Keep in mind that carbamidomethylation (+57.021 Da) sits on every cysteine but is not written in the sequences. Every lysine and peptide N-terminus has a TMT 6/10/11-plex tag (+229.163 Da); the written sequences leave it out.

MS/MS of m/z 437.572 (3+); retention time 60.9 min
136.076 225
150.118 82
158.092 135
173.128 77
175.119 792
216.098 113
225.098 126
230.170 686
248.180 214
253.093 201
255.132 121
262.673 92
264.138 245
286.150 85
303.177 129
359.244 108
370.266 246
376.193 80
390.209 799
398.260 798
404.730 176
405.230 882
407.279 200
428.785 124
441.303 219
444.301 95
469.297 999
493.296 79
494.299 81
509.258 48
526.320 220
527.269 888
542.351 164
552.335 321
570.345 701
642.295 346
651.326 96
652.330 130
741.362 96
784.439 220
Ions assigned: 158.09 y1-NH3 | 175.12 y1 | 216.10 int(SQ) | 225.10 int(HS) | 230.17 tag ion | 253.09 int(DH) | 255.13 y4-H2O++ | 264.14 y4++ | 286.15 y2-NH3 | 303.18 y2 | 370.27 a2 | 390.21 y3 | 398.26 b2 | 441.30 a3 | 469.30 b3 | 509.26 y4-H2O | 527.27 y4 | 542.35 a4 | 552.34 b4-H2O | 570.35 b4 | 642.30 y5 | 741.36 y6 | 784.44 b6
Rank 1: PAATVDHSQR
Probability: 99%
Other candidates: n/a
Modifications: only the fixed ones
Chemical formula: C52[13C]4H92N17[15N]O18
Calculated monoisotopic mass: 1309.6942 Da
Backbone bonds with an ion: 8 of 9
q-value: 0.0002
Protein: CCR4-NOT transcription complex subunit 7 (CNOT7, Q9UIV1)
Precursor neutral mass: 1309.694 Da

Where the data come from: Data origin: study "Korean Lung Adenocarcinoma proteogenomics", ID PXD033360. Taxonomy: Homo sapiens. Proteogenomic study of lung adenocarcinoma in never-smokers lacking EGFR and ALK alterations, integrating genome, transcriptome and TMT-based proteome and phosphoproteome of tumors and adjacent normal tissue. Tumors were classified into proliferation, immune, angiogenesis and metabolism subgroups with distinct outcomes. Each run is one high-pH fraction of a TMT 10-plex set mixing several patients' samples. enzyme=trypsin. Precursors were fragmented using HCD; instrument: Q Exactive.